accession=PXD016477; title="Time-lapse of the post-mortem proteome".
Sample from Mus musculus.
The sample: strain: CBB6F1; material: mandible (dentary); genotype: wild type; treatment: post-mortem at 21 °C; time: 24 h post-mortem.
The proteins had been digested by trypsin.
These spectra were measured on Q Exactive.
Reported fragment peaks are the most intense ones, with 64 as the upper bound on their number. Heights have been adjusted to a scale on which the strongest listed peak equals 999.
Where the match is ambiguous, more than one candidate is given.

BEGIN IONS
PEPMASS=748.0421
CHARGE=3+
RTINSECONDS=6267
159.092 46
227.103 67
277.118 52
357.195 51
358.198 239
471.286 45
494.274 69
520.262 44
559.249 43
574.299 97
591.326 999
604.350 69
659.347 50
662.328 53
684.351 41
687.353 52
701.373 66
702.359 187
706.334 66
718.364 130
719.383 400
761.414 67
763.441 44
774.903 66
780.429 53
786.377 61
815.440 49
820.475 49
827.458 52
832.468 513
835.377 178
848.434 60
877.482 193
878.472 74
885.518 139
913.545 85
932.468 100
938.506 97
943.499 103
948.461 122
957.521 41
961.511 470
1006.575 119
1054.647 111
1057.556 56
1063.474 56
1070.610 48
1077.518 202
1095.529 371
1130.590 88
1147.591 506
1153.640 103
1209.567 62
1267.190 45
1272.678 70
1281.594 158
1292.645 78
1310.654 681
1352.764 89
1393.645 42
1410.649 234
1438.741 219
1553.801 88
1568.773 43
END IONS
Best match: SLFNNPMKYWEIQPATFR 0.90
Formula: C105H152N26O27S; Calculated mass: 2241.1041 Da; Error: +0.2 ppm; Explained intensity: 64%; Observed mass: 2241.104 Da; Peptide ends: one end was not made by the enzyme
Annotated peaks: 591.33 (y5+), 1310.65 (y10+), 832.47 (y7+), 1147.59 (y9+), 961.51 (y8+), 719.38 (y6+), 1095.53 (b9+), 1410.65 (b11+), 1438.74 (y11+), 1077.52 (b9-H2O+), 702.36 (y6-NH3+), 835.38 (internal PMKYWE), 943.50 (y8-H2O+), 932.47 (b8+), 574.30 (y9++), 1292.65 (y10-H2O+), 494.27 (y4+), 701.37 (y6-H2O+), 706.33 (internal PMKYW), 357.20 (internal PMK), 815.44 (y7-NH3+), 159.09 (W immonium), 520.26 (internal PMKY), 559.25 (b5-NH3+)